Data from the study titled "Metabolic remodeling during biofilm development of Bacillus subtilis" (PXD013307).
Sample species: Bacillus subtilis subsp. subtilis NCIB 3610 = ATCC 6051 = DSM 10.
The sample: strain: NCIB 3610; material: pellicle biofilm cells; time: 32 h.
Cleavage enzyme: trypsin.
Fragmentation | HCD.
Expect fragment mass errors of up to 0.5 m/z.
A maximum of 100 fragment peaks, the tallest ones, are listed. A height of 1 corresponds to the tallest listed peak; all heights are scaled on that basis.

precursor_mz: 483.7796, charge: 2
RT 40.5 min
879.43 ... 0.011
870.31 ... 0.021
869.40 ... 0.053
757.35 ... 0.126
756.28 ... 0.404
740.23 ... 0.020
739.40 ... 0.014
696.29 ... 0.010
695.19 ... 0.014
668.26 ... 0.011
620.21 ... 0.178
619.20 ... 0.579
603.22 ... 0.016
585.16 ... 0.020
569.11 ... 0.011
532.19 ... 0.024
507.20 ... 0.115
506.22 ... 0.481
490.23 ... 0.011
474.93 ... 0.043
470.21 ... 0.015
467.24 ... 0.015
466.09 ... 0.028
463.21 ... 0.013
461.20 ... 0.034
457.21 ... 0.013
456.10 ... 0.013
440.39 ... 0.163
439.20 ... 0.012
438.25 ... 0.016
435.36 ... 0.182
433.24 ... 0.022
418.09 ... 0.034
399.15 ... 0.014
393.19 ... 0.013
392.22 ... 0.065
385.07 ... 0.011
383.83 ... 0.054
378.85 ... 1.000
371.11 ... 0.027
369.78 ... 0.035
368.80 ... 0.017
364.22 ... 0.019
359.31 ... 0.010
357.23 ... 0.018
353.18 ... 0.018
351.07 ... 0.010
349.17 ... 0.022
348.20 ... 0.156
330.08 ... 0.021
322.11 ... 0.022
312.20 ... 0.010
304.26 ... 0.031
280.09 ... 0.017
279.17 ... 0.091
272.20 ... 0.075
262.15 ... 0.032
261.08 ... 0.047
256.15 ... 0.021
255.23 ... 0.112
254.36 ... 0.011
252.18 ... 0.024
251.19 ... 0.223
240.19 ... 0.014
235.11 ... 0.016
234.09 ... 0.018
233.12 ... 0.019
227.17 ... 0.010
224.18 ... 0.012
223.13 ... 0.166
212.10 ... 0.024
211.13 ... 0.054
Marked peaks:
* 211.13 = b2
* 255.23 = y2-NH3
* 272.20 = y2
* 330.08 = b3-H2O
* 348.20 = b3
* 378.85 = y6(2+)
* 418.09 = y3-NH3
* 433.24 = a4
* 435.36 = y3 or y7(2+)
* 461.20 = b4
* 506.22 = y4
* 507.20 = y4 iso1
* 532.19 = b5
* 619.20 = y5
* 620.21 = y5 iso1
* 756.28 = y6
* 757.35 = y6 iso1
* 869.40 = y7
* 870.31 = y7 iso1
Assignment: PIHLAYPR [high]
Mods: none
Matched intensity: 69%
Source protein: Aliphatic sulfonates import ATP-binding protein SsuB (ssuB, P97027)
Taxon: Bacillus subtilis
Measured neutral mass: 965.545 Da
Order not shown by the fragments: P7-R8